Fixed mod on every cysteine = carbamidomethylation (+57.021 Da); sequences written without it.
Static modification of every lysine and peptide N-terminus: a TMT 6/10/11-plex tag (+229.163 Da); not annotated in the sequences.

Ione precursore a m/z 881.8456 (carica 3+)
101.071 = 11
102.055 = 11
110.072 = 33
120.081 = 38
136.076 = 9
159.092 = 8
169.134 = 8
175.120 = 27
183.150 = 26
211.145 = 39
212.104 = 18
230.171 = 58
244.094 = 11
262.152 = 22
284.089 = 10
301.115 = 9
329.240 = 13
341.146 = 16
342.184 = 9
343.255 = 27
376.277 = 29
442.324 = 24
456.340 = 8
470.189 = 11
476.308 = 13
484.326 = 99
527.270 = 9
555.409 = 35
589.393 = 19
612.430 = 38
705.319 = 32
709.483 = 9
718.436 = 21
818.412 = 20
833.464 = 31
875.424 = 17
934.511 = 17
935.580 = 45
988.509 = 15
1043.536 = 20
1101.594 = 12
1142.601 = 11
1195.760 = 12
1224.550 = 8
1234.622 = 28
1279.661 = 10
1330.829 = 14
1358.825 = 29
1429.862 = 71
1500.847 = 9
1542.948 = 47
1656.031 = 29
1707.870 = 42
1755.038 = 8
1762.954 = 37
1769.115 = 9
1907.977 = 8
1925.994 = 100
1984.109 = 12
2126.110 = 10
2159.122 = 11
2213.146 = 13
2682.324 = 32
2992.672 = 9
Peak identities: y1 +R at 175.120, y2 +S at 262.152, y7 at 705.319, y9 +AV at 875.424, y10 +L at 988.509, y11 +L at 1101.594, b1 +I at 343.255, b8 at 1195.760, b9 +Y at 1358.825, b10 +A at 1429.862, b11 +I at 1542.948, b12 +L at 1656.031, b13 +L at 1769.115, a9 at 1330.829, imm. Y at 136.076, intact tag at 230.171
Peptide call: IKVAGPNGYAILLAVPGSSDSR
P(correct): 90%
PTMs: only the fixed ones | Elemental formula: C113[13C]8H201N29[15N]2O34 | Theoretical neutral mass: 2642.5161 Da | Precursor mass error: -0.4 ppm | Explained intensity: 29% | Backbone bonds with an ion: 10 of 21 | Source protein: RNA-binding protein 15 (RBM15, Q96T37) | Residues: 849-870 | Species: Homo sapiens | Observed mass: 2642.515 Da

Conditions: The material is from Homo sapiens. Recorded for this sample: strain: iPSC line with NKX2-1 GFP and SFTPC tdTomato reporters; material: iPSC-derived alveolar epithelial type 2 cells; genotype: doxycycline-inducible KRAS G12D in AAVS1; extract: whole proteome; tmt mix: doxycycline vs vehicle. Peptides were produced with trypsin as the protease. The instrument used was Q Exactive HF-X. Where isotope peaks gave a fragment's charge, it was converted to its singly charged m/z.